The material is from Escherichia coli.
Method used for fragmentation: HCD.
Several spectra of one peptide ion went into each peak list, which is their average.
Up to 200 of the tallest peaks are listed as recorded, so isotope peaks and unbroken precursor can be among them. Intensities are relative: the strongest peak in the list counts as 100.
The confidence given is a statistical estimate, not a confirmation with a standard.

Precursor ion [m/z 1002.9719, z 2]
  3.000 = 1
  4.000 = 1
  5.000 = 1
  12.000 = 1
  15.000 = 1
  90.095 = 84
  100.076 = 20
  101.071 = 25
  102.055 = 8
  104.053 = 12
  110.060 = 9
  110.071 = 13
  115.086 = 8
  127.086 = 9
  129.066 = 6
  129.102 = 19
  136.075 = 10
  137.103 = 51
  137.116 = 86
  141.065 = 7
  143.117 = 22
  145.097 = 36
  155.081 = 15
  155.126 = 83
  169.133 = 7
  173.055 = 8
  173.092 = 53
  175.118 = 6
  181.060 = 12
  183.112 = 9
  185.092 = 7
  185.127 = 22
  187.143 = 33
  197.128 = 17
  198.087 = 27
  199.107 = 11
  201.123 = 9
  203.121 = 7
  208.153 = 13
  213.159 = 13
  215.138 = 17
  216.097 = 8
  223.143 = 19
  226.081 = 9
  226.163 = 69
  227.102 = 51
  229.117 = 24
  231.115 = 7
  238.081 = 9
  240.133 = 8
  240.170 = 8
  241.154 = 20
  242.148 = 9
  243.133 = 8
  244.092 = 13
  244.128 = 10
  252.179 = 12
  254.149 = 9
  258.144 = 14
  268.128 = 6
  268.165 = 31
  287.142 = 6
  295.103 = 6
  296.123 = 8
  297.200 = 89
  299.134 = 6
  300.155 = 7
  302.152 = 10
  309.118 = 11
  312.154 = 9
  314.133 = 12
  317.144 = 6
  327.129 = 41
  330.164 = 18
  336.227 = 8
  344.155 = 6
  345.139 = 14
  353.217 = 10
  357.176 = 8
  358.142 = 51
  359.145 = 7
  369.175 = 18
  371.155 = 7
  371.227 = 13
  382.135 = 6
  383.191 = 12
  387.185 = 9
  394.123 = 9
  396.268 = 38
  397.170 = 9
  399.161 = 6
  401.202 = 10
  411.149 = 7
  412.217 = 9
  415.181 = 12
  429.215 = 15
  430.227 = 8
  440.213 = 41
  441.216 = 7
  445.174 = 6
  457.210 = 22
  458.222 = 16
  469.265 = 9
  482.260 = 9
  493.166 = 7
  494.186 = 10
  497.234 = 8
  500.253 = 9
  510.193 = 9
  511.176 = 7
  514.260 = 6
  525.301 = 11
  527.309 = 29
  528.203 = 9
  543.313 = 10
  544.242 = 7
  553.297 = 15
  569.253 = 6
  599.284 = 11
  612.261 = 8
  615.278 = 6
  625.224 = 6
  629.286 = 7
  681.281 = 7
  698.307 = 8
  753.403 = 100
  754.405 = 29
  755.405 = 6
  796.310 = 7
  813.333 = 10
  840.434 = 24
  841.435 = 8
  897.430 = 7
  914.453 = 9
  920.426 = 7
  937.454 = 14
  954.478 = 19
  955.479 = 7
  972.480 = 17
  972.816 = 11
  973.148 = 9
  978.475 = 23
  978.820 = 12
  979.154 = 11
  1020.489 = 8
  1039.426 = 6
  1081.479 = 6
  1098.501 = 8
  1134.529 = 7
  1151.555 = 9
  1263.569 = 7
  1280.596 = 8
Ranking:
#1 ATIDGLENM[Carbamidomethyl]NSPEM[Carbamidomethyl]VAAK (55%)
Marked peaks: 173.09 (b2) | 440.21 (b5-H2O) | 145.10 (a2) | 268.17 (b3-H2O) | 129.10 (y1-H2O) | 458.22 (b5) | 155.08 (b2-H2O) | 553.30 (b6-H2O) | 371.23 (y4-NH3) | 104.05 (imm(M)) | 383.19 (b4-H2O) | 401.20 (b4) | 201.12 (y2-NH3) | 102.06 (imm(E)) | 430.23 (a5) | 1098.50 (b10-H2O) | 441.22 (b5-H2O iso1)